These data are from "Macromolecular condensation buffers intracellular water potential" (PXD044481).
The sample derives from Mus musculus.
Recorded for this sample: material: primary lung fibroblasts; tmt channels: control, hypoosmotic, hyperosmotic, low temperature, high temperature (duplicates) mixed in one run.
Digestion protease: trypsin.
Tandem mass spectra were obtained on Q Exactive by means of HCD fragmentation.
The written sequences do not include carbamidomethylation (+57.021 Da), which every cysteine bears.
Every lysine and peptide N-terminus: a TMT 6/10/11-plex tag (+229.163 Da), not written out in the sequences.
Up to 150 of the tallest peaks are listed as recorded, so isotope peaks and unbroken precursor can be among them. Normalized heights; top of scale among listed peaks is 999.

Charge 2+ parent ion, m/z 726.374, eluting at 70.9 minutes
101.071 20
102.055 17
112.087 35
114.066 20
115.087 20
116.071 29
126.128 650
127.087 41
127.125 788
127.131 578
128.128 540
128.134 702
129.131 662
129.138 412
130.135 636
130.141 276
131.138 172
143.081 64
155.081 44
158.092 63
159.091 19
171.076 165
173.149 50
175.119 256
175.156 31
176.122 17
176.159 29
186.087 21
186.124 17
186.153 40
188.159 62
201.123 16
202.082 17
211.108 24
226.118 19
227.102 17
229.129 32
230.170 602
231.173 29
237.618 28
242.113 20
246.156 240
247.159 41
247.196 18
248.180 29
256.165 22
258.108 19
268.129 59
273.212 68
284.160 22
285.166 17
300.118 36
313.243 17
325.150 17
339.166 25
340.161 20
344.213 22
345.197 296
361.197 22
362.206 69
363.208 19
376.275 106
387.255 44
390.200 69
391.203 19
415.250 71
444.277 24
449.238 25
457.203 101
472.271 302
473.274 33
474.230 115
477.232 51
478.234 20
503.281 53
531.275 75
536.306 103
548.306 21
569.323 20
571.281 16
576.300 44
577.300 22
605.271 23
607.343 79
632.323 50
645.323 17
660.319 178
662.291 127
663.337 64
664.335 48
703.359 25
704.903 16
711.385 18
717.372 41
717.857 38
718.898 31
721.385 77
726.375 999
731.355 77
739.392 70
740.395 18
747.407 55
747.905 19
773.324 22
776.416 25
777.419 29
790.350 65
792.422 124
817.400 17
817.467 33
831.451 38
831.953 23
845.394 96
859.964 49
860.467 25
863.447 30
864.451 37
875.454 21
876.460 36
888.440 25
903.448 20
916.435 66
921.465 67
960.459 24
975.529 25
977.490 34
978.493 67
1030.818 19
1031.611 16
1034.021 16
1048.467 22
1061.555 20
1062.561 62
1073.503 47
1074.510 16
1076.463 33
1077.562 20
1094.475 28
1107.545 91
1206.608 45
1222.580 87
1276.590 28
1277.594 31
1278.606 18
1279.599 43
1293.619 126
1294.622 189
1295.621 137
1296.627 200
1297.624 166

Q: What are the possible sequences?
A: DWEANACK (99%)

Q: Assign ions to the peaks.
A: 376.275 -> y1+, 536.306 -> y2+, 607.343 -> y3+, 721.385 -> y4+, 361.197 -> y4++, 792.422 -> y5+, 921.465 -> y6+, 1107.545 -> y7+, 345.197 -> b1+, 531.275 -> b2+, 660.319 -> b3+, 731.355 -> b4+, 845.394 -> b5+, 916.435 -> b6+, 1076.463 -> b7+, 903.448 -> y6-H2O+, 503.281 -> a2+, 632.323 -> a3+, 703.359 -> a4+, 817.400 -> a5+, 888.440 -> a6+, 1048.467 -> a7+, 717.372 -> prec-H2O++, 717.857 -> prec-NH3++, 726.375 -> prec++, 102.055 -> immonium E, 159.091 -> immonium W, 230.170 -> cleaved tag, 126.128 -> tag reporter, 127.125 -> tag reporter, 127.131 -> tag reporter, 128.128 -> tag reporter, 128.134 -> tag reporter, 129.131 -> tag reporter, 129.138 -> tag reporter, 130.135 -> tag reporter, 130.141 -> tag reporter, 131.138 -> tag reporter, 231.173 -> cleaved tag isotope
Looks chimeric with: CSVSLSNVEAR (2+), giving 175.119 -> y1+, 246.156 -> y2+, 477.232 -> b2+, 576.300 -> b3+, 663.337 -> b4+, 776.416 -> b5+, 863.447 -> b6+, 875.454 -> y8+, 977.490 -> b7+, 1061.555 -> y10+